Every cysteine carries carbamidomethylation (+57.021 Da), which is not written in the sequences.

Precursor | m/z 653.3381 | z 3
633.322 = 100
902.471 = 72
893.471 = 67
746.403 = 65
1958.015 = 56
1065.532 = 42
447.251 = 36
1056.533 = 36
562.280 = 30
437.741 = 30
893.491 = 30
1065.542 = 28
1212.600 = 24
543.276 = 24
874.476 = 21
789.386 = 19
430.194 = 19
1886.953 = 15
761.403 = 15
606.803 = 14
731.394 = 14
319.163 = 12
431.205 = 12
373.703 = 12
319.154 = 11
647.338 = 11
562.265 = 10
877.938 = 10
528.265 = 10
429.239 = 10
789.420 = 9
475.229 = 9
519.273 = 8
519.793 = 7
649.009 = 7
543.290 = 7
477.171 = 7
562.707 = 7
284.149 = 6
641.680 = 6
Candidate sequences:
#1 ATSERPFLYFLADKDGK [confident, 99%]
Formula: C90H136N22O27; Calculated monoisotopic mass: 1956.9945 Da; Explained intensity: 66%; Cleavages seen: 10 of 16; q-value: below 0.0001; Protein match: histidine kinase (CCNA_02842, A0A0H3CAU7); Position in protein: 76-92; Protein's organism: Caulobacter vibrioides; Neutral mass: 1956.992 Da
Fragment ions:
y3 +DGK 319.163
y4 +K 447.251
y5 +D 562.280
y6 +A 633.322
y7 +L 746.403
y7++ 373.703
y8 +F 893.471
y9 +Y 1056.533
y16 1886.953
b7 789.386
b8 +L 902.471
b9 +Y 1065.532
b10 +F 1212.600
b10++ 606.803
b15++ 877.938
y4-H2O 429.239
a8 874.476
precursor-H2O+++ 647.338
internal ADKD 430.194

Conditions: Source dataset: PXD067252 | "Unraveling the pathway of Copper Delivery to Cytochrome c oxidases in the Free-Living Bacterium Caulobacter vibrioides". The biological material was derived from Caulobacter vibrioides NA1000. Experimental condition: strain: NA1000; material: whole cells. The protein sample was treated with trypsin for digestion. Mass spectrometer used: timsTOF Pro.